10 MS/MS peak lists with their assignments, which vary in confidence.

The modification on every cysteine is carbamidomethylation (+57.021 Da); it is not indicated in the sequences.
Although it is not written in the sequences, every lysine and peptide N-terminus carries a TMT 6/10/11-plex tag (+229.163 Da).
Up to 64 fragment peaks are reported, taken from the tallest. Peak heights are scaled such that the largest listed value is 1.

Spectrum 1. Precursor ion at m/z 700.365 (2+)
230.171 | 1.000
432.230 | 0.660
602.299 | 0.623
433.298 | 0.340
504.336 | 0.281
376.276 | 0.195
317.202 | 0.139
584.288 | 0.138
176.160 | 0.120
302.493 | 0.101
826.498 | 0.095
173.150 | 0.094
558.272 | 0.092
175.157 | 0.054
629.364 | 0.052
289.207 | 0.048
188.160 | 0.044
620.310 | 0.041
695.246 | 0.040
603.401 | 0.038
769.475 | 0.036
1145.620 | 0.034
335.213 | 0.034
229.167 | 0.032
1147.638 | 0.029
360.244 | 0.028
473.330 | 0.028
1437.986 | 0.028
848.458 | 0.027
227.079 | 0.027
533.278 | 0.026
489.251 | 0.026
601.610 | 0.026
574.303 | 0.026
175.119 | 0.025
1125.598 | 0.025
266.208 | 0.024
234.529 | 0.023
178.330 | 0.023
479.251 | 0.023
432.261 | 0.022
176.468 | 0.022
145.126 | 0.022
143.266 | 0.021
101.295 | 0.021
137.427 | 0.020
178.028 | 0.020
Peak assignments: intact tag at 230.171; b2 at 432.230; b4-H3PO4 at 602.299; y2 at 433.298; y3 at 504.336; y1 at 376.276; b1 at 317.202; a1 at 289.207; y4 at 603.401; y6-H3PO4 at 769.475; b3 at 533.278
What it could be:
  SDTS(ph)PVAGK 99%

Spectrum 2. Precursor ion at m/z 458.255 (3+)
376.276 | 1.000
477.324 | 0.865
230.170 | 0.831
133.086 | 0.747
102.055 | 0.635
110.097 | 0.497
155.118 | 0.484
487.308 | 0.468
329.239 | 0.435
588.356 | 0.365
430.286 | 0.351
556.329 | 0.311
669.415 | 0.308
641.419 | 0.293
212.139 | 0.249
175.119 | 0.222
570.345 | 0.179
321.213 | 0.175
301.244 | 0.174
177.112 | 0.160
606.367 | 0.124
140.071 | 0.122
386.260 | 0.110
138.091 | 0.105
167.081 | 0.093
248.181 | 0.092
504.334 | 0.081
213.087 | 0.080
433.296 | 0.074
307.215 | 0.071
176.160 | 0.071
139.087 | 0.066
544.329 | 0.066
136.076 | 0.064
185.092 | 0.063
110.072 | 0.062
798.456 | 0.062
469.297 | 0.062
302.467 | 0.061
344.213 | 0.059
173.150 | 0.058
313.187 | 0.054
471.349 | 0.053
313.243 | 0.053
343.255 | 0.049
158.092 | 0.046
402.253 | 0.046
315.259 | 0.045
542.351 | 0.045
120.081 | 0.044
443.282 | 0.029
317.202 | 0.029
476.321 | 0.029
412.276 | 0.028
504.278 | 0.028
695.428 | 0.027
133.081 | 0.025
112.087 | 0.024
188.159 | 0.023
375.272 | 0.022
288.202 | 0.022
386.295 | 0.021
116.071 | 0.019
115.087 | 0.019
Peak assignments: y1 at 376.276; y2 at 477.324; intact tag at 230.170; Imm-E at 102.055; b3 at 487.308; b1 at 329.239; y3-H2O at 588.356; b2 at 430.286; b4-H3PO4 at 556.329; b5-H3PO4 at 669.415; a1 at 301.244; y3 at 606.367; b6-H3PO4 at 798.456; b3-H2O at 469.297; b2-H2O at 412.276
What it could be:
  VTGS(ph)LETK 99%

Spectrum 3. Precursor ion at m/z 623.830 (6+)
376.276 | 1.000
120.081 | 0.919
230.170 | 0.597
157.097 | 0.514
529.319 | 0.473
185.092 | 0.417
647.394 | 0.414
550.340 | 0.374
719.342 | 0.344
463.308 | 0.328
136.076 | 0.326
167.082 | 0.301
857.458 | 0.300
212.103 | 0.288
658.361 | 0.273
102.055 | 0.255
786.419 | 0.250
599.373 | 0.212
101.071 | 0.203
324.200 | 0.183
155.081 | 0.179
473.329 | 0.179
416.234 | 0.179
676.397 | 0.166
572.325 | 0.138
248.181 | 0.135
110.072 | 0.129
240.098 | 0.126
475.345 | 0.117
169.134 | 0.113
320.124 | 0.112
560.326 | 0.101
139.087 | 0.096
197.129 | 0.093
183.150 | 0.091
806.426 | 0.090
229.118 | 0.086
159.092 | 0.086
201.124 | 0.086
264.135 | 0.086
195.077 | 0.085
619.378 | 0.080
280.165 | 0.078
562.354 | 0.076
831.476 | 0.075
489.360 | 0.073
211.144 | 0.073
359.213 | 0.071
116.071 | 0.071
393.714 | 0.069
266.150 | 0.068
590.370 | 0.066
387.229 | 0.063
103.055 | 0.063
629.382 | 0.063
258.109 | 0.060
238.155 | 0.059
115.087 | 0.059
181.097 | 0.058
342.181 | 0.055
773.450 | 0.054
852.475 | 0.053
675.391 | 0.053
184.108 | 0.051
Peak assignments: none
What it could be: no peptide assigned

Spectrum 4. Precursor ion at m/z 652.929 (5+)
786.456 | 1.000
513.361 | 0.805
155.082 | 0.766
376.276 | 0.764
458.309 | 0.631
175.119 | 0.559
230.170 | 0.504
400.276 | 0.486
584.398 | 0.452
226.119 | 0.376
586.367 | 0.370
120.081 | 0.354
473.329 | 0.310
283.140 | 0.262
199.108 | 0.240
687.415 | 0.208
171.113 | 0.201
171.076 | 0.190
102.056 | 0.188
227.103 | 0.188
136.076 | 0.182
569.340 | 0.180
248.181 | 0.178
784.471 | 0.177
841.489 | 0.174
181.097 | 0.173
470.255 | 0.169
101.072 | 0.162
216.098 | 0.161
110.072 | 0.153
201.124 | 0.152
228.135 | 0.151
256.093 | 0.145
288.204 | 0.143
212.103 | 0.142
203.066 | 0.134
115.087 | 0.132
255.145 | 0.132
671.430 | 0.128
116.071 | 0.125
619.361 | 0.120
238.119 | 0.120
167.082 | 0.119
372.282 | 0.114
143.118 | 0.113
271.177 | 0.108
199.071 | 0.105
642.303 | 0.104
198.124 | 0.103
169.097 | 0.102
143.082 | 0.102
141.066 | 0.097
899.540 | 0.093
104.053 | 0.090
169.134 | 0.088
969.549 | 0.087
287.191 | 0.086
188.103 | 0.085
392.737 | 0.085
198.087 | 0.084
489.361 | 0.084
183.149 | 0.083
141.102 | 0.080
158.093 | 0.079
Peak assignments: b6 at 786.456; b3 at 513.361; PG internal at 155.082; y4 at 458.309; y1 at 175.119; intact tag at 230.170; b2 at 400.276; b4 at 584.398; PGA internal at 226.119; y5 at 586.367; PGAG internal at 283.140; PT internal at 199.108; y6 at 687.415; GL internal at 171.113; Imm-E at 102.056; PE internal at 227.103; y5-NH3 at 569.340; y7 at 784.471; y8 at 841.489; PT-H2O internal at 181.097; Imm-Q at 101.072; NT internal at 216.098; LN internal at 228.135; y2 at 288.204; SD internal at 203.066; b5 at 671.430; a2 at 372.282; GL-CO internal at 143.118; y2-NH3 at 271.177; b7 at 899.540; Imm-M at 104.053; y10 at 969.549; b1 at 287.191; NT-CO internal at 188.103; y7²⁺ at 392.737; NT-H2O internal at 198.087; y1-NH3 at 158.093
What it could be:
  GLLASDLNTDGDMRVT(ph)PEPGAGPTQGLLR 65%
  GLLASDLNT(ph)DGDMRVTPEPGAGPTQGLLR 35%

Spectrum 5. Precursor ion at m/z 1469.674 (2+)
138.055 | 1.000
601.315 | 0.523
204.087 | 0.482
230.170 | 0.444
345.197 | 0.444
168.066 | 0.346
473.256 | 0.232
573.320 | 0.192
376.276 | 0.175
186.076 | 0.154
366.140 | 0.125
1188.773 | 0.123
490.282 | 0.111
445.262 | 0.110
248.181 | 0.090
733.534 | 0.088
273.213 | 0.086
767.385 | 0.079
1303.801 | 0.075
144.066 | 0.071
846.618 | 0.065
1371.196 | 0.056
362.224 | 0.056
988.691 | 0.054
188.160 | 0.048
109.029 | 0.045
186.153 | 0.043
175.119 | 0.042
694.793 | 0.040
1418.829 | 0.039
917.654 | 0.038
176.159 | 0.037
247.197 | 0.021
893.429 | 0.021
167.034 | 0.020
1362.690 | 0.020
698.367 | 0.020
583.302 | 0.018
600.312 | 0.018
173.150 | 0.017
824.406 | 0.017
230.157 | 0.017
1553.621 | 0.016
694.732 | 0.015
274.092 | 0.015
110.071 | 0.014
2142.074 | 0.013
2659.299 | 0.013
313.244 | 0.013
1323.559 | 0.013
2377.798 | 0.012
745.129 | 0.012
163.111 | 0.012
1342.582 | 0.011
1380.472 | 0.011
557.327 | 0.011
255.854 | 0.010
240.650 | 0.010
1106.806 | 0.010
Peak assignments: b3 at 601.315; intact tag at 230.170; b1 at 345.197; b2 at 473.256; a3 at 573.320; y1 at 376.276; y7 at 1188.773; a2 at 445.262; y2 at 733.534; b5-H3PO4 at 767.385; y8 at 1303.801; y3 at 846.618; y5 at 988.691; y9 at 1418.829; y4 at 917.654; b4 at 698.367; b3-H2O at 583.302; b6-H3PO4 at 824.406
What it could be:
  DQQPS(ph)GS(ph)EGEDDDAEAALKK via the M+1 peak 99%

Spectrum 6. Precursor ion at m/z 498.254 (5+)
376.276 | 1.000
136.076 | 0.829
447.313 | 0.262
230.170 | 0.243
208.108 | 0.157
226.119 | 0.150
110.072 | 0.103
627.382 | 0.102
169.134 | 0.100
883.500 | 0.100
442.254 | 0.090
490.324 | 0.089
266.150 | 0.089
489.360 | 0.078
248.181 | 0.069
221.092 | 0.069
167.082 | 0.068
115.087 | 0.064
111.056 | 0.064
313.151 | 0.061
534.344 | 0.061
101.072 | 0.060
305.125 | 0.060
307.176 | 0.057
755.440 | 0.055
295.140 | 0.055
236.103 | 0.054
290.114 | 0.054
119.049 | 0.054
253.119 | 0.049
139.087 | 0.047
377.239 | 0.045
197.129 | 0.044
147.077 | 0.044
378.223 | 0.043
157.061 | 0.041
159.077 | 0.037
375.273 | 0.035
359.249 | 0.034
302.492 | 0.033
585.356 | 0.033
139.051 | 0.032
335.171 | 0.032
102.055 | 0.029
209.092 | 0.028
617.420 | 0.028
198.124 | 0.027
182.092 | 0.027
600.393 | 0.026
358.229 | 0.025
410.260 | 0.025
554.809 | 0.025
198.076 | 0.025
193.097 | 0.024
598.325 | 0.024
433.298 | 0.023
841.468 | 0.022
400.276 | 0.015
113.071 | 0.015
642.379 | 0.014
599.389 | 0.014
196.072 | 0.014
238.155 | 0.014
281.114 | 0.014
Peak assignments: none
What it could be: no reliable match

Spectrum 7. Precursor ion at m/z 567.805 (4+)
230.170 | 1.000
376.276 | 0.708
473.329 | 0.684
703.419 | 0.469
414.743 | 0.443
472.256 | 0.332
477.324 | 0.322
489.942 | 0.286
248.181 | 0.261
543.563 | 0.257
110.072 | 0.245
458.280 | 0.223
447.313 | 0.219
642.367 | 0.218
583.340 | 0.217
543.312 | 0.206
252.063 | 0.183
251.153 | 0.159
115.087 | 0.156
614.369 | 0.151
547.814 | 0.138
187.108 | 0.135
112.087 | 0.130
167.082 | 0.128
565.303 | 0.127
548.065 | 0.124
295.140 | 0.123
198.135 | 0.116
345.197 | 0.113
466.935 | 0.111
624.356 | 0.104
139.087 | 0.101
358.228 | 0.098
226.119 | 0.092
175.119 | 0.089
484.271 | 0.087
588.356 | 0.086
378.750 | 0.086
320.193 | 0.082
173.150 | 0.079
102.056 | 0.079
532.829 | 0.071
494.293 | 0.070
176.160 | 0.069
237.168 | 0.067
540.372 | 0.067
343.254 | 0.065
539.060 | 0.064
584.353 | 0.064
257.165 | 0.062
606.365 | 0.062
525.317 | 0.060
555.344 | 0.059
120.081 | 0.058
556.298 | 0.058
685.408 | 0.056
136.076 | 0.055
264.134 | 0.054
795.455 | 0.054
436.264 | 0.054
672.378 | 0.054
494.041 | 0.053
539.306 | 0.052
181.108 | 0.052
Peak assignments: intact tag at 230.170; y1 at 376.276; y4 at 703.419; b5²⁺ at 414.743; b6²⁺ at 472.256; y2 at 477.324; precursor-H3PO4⁴⁺ 13C at 543.563; b3-NH3 at 583.340; precursor-H3PO4⁴⁺ at 543.312; b2²⁺ at 251.153; y9-H3PO4²⁺ at 614.369; Imm-R-NH3 at 112.087; b8²⁺ at 565.303; b1 at 345.197; b10³⁺ at 466.935; b2-NH3 at 484.271; y3-H2O at 588.356; Imm-E at 102.056; b3-NH3 13C at 584.353; y3 at 606.365; b8-H2O²⁺ at 556.298; y4-H2O at 685.408
What it could be:
  DRVLDDVSIRS(ph)PETK 95%
  DRVLDDVS(ph)IRSPETK 5%

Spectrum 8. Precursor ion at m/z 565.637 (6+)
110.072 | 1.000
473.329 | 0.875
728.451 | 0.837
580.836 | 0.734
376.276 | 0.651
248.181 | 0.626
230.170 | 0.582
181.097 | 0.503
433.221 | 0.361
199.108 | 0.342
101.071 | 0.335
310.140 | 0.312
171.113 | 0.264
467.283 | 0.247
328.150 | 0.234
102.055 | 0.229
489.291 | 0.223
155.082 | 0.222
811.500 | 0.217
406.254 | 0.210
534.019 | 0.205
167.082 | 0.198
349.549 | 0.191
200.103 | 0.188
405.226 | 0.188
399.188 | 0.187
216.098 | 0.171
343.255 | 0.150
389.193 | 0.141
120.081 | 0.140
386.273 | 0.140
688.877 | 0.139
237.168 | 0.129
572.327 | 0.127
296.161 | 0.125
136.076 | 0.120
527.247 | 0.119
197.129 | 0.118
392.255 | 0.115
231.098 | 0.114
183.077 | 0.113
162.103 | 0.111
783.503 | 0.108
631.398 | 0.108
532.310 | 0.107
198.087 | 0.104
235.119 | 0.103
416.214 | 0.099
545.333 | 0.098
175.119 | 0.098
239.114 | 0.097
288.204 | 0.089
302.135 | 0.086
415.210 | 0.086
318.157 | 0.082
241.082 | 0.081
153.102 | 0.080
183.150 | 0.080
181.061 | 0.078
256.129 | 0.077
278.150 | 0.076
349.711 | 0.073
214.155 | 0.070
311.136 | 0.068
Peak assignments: none
What it could be: not identified

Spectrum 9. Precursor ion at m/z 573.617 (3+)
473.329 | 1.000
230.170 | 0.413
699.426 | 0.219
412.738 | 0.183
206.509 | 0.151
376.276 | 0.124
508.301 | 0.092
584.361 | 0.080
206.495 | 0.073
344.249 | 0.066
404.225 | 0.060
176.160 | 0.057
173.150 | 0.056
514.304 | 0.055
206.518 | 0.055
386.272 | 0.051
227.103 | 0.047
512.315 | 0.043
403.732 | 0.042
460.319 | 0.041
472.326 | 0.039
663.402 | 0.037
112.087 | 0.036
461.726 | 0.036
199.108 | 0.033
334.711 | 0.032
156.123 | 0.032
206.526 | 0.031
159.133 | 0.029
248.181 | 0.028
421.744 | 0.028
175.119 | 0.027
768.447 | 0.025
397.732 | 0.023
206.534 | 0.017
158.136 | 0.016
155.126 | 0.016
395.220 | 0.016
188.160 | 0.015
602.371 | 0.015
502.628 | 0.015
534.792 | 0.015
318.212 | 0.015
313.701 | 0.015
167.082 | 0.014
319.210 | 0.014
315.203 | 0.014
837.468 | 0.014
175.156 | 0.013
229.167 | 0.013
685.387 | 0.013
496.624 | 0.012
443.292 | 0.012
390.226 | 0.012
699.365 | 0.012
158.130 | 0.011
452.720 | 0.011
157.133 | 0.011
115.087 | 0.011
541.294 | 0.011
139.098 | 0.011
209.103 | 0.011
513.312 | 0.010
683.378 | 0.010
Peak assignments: y2 at 473.329; intact tag at 230.170; y4 at 699.426; y1 at 376.276; y3-H2O at 584.361; b1 at 386.272; PE internal at 227.103; b3-H3PO4 at 512.315; Imm-R-NH3 at 112.087; b6-H3PO4²⁺ at 461.726; PE-CO internal at 199.108; b4-H3PO4²⁺ at 334.711; y5-H3PO4 at 768.447; y3 at 602.371; b2 at 443.292; b3-H3PO4 13C at 513.312
What it could be:
  RGS(ph)RSS(ph)PEPK 75%
  RGS(ph)RS(ph)SPEPK 15%
  RGSRS(ph)S(ph)PEPK 5%

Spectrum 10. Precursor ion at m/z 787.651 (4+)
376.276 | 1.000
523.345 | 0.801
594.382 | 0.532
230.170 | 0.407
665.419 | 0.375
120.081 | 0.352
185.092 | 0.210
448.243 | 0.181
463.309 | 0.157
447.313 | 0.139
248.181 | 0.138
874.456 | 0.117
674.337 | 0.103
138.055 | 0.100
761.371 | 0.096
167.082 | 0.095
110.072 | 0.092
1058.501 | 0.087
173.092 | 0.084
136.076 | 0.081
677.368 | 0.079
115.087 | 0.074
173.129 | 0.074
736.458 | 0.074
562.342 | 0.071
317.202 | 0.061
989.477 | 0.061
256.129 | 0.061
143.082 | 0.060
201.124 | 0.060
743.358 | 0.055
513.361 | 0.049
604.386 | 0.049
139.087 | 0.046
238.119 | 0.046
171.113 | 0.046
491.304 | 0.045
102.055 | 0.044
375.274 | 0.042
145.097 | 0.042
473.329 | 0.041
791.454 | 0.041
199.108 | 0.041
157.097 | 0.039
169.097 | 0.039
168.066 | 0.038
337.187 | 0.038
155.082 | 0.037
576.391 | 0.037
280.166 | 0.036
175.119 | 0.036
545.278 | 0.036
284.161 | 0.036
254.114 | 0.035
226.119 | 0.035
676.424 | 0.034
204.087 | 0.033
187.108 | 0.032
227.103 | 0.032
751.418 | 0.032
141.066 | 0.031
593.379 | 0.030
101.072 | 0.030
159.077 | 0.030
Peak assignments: none
What it could be: unknown

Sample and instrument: Taxonomy: Homo sapiens. The measurements were made on Q Exactive.